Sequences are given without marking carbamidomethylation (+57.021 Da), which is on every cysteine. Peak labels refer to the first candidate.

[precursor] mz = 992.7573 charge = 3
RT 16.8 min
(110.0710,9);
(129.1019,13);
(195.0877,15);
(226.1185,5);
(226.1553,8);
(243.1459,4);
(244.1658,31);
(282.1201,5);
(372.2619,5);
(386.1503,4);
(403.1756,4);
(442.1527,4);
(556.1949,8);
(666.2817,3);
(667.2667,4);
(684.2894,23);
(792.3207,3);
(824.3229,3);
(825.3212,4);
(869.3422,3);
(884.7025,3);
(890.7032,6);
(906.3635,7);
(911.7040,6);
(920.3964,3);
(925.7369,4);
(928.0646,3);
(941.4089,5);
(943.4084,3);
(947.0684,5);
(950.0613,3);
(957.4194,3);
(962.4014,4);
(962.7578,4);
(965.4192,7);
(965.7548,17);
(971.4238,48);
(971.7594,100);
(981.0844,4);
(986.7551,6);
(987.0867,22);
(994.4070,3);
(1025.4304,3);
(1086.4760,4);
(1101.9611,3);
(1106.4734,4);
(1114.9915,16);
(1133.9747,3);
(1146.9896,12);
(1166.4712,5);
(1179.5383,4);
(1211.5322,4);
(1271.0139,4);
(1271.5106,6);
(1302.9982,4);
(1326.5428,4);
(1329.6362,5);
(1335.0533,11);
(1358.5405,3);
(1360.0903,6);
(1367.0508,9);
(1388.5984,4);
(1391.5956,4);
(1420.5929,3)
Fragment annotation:
  244.1658 y2 +PK
  372.2619 y3 +K
  1329.6362 y12
  1146.9896 y19^2
  1391.5956 y23^2
  928.0646 y23^3
  947.0684 y24^3 +G
  195.0877 b2 +HG
  282.1201 b3 +S
  442.1527 b4 +C
  556.1949 b5 +N
  684.2894 b6 +K
  824.3229 b13^2
  994.4070 b16^2 +PGW
  1302.9982 b22^2
  1367.0508 b23^2 +K
  129.1019 y1-18
  226.1553 y2-18
  1114.9915 y19-64^2
  666.2817 b6-18
  667.2667 b6-17
  1358.5405 b23-17^2
  971.4238 parent-64^3
  986.7551 parent-18^3
  987.0867 parent-17^3
  403.1756 int CNK
  110.0710 Imm-H
  971.7594 parent-64^3 13C
Best hit: HGSCNKPM(ox)ECNCRPGWTGGQCNKPK
P(correct): 0.90
Formula: C118H186N42O39S5
Cleavages seen: 10 of 24
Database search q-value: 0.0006

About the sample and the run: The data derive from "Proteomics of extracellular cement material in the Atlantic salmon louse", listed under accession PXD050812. The sample originates from Lepeophtheirus salmonis. Sample details: material: cement (egg string material); time: adult female; extract: SDS-PAGE gel band at 100 kDa. Digestion: trypsin. The measurements used Orbitrap Eclipse as the mass spectrometer and HCD for fragmentation.